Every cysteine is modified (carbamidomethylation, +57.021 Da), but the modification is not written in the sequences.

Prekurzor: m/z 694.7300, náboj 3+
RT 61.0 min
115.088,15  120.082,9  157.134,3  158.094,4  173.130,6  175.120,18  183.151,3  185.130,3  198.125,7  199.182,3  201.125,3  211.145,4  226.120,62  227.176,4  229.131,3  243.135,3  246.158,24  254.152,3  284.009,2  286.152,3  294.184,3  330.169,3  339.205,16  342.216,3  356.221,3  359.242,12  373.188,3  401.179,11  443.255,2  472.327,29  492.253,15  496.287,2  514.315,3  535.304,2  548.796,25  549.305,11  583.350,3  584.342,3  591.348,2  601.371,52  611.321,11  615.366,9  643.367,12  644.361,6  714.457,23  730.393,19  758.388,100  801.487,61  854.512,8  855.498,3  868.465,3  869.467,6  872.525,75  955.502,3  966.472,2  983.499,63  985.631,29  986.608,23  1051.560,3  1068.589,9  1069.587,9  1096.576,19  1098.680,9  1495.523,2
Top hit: DERPLFPQILASIELLAR as its M+1 isotope
Probability: 90%
Other possibilities: none
Chemical formula: C95H157N25O27
Theoretical neutral mass: 2080.1681 Da
Intensity explained: 84%
Cleavages seen: 13 of 17
Protein match: Serine/threonine-protein kinase B-raf (BRAF, P15056)
Position in protein: 702-719
Neutral mass: 2081.168 Da (M+1 peak)
Ion assignments: 758.388 b6, 872.525 y8, 983.499 b8, 226.120 int(PQ), 801.487 y7, 601.371 y5, 472.327 y4, 548.796 b9++, 246.158 y2, 714.457 y6, 730.393 a6, 1096.576 b9, 175.120 y1, 339.205 int(PQI), 492.253 b8++, 359.242 y3, 611.321 b5, 401.179 b3, 120.082 F immonium, 1069.587 a9 isotope, 1068.589 a9, 854.512 y8-H2O, 198.125 int(PQ-CO), 173.130 int(SI-CO), 227.176 int(IL), 158.094 y1-NH3, 211.145 int(PL), 855.498 y8-NH3, 243.135 int(IE), 199.182 int(IL-CO), 157.134 int(LA-CO), 514.315 int(RPLF), 955.502 a8, 229.131 y2-NH3, 356.221 int(IEL), 330.169 int(SIE), 185.130 int(LA), 584.342 y5-NH3, 342.216 y3-NH3, 373.188 a3, 286.152 int(ER), 201.125 int(SI), 183.151 int(PL-CO), 443.255 int(SIEL), 496.287 int(ERPL), 966.472 b8-NH3

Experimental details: The biological material was derived from Homo sapiens. Digestion of the proteins employed trypsin. Fragment ions were generated by HCD.